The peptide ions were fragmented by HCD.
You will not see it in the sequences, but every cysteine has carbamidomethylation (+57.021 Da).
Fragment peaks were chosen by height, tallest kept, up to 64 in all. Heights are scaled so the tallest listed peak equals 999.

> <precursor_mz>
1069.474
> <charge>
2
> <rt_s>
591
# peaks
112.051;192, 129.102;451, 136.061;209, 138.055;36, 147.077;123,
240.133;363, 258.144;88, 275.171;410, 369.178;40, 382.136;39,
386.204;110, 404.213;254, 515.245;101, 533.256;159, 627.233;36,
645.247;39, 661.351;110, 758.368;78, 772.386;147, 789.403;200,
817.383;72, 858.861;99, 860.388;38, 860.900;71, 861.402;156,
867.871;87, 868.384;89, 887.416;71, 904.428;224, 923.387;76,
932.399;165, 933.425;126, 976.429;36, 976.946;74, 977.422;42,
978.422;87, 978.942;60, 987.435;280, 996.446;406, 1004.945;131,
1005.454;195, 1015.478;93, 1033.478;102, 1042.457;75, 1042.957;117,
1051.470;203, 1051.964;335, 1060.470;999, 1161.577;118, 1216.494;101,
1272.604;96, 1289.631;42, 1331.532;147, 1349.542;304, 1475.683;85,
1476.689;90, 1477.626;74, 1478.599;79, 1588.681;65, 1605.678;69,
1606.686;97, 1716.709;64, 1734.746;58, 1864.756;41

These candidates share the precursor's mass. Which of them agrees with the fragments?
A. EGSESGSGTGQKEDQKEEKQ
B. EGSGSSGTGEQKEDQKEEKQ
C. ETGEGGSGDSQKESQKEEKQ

Which one? B, EGSGSSGTGEQKEDQKEEKQ. Matched fragment ions of the b and y series: 19 for A, 22 for B and 15 for C.

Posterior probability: 0.99
Annotated peaks:
| m/z | ion |
|---|---|
| 147.077 | y1 |
| 258.144 | y2-NH3 |
| 275.171 | y2 |
| 386.204 | y3-H2O |
| 404.213 | y3 |
| 515.245 | y4-H2O |
| 533.256 | y4 |
| 645.247 | b8-H2O |
| 661.351 | y5 |
| 772.386 | y6-NH3 |
| 789.403 | y6 |
| 817.383 | y14++ |
| 858.861 | b17-H2O++ |
| 860.900 | y15++ |
| 867.871 | b17++ |
| 887.416 | y7-NH3 |
| 904.428 | y7 |
| 923.387 | b18-H2O++ |
| 932.399 | b18++ |
| 976.429 | y18++ |
| 987.435 | b19-H2O++ |
| 996.446 | b19++ |
| 1004.945 | y19++ |
| 1005.454 | y19++ M+1 |
| 1015.478 | y8-H2O |
| 1033.478 | y8 |
| 1060.470 | prec-H2O++ |
| 1161.577 | y9 |
| 1216.494 | b13-H2O |
| 1272.604 | y10-NH3 |
| 1289.631 | y10 |
| 1331.532 | b14-H2O |
| 1349.542 | b14 |
| 1475.683 | y12 |
| 1476.689 | y12 M+1 |
| 1477.626 | b15 |
| 1588.681 | b16-NH3 |
| 1605.678 | b16 |
| 1606.686 | b16 M+1 |
| 1716.709 | b17-H2O |
| 1734.746 | b17 |